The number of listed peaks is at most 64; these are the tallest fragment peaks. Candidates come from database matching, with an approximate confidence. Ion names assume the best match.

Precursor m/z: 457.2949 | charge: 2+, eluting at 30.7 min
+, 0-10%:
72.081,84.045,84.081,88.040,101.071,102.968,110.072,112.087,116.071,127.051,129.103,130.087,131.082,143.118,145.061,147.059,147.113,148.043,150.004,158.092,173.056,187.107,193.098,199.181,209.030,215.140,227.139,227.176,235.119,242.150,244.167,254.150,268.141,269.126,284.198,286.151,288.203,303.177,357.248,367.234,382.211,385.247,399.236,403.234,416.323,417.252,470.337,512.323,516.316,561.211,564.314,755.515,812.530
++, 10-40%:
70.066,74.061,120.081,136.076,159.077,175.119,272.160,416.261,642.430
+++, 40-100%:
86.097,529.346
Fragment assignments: {"175.119": "y1", "303.177": "y2", "416.261": "y3", "529.346": "y4", "642.430": "y5", "755.515": "y6", "812.530": "y7", "159.077": "b2", "272.160": "b3", "385.247": "b4", "158.092": "y1-NH3", "286.151": "y2-NH3", "399.236": "y3-NH3", "512.323": "y4-NH3", "254.150": "b3-H2O", "367.234": "b4-H2O", "74.061": "a1", "131.082": "a2", "244.167": "a3", "357.248": "a4", "199.181": "int. LL-CO", "227.176": "int. LL", "242.150": "int. IQ", "284.198": "int. GLL", "84.045": "Q-NH3 immonium", "86.097": "L/I immonium", "101.071": "Q immonium", "112.087": "R-NH3 immonium"}
Candidate sequences:
#1 TGLLIIQR, probability 99%
Mods: none; Precursor error: -0.4 ppm; Explained intensity: 74%; Backbone bonds with an ion: 7 of 7; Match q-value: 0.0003; Precursor neutral mass: 912.575 Da

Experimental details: Source species: Trichuris suis. SDS-PAGE band excised, reduced, alkylated, in-gel trypsin digestion; nano-LC on Acclaim PepMap C18 (25 cm) with acetonitrile/formic acid gradient; Q Exactive HF Orbitrap, positive mode, top-10 HCD data-dependent acquisition. The peptides come from proteins digested with trypsin.